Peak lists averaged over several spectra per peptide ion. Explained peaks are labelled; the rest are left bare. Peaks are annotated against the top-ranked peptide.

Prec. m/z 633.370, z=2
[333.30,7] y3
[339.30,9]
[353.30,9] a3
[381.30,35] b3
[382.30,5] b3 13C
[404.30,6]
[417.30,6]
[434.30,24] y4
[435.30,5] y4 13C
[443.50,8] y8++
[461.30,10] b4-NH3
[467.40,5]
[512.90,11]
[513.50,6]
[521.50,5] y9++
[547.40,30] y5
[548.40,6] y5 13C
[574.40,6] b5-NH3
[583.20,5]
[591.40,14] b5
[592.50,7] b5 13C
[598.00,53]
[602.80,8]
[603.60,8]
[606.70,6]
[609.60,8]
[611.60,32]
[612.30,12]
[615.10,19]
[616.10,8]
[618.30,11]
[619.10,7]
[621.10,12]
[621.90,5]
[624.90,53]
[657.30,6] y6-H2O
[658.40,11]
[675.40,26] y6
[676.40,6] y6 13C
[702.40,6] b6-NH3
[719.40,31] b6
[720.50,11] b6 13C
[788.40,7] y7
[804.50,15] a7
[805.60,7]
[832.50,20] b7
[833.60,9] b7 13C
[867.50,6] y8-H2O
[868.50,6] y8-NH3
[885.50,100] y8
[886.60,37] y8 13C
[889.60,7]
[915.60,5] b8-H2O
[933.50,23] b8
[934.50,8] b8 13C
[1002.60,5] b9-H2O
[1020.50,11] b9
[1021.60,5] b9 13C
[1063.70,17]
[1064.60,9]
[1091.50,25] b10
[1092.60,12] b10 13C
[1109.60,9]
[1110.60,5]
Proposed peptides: {"E(pyro)LRPLQITSAR": 0.99}
Mods: cyclisation to pyroglutamate on E1
Monoisotopic mass: 1264.7252 Da
Cleavages seen: 9 of 10
From protein: Small ribosomal subunit protein eS7 (rps7, Q10101)
Location: 39-49
Stretches of unproven order: E1-L2

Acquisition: The analysed material came from Schizosaccharomyces pombe. Fragmentation used: CID. Fragment masses are of low resolution, good to about 0.5 m/z.